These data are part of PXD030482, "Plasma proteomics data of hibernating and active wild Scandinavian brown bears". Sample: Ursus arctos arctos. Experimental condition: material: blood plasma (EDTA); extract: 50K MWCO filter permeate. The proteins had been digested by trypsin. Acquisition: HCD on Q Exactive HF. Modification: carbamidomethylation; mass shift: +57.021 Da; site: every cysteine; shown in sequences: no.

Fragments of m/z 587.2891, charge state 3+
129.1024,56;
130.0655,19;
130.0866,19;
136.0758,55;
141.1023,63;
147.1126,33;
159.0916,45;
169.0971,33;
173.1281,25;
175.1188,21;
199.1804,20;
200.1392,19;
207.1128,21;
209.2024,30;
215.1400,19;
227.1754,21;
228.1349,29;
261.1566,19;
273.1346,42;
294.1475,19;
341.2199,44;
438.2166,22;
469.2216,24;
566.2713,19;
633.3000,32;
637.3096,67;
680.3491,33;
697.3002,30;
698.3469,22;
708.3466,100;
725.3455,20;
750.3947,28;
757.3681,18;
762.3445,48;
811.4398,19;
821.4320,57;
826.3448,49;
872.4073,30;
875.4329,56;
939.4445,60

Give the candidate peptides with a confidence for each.
* APPGWQALLEM(ox)QQM(ox)K	near certain

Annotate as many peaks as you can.
y1 147.1126, y2 294.1475, y5 697.3002, y6 826.3448, b2 169.0971, b6 637.3096, b7 708.3466, b8 821.4320, y1-H2O 129.1024, y1-NH3 130.0866, y5-CH4SO 633.3000, y6-CH4SO 762.3445, y7-CH4SO 875.4329, a2 141.1023, a7 680.3491, int(LL-CO) 199.1804, int(LL) 227.1754, int(PPGW) 438.2166, int(PGWQ) 469.2216, int(PPGWQ) 566.2713, W immonium 159.0916

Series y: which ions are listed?
y1, y2, y5 and y6.

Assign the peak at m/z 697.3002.
m/z 697.3002 is identified as y5, representing the last 5 residues (MQQMK), charge 1+.

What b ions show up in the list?
b2, b6, b7 and b8.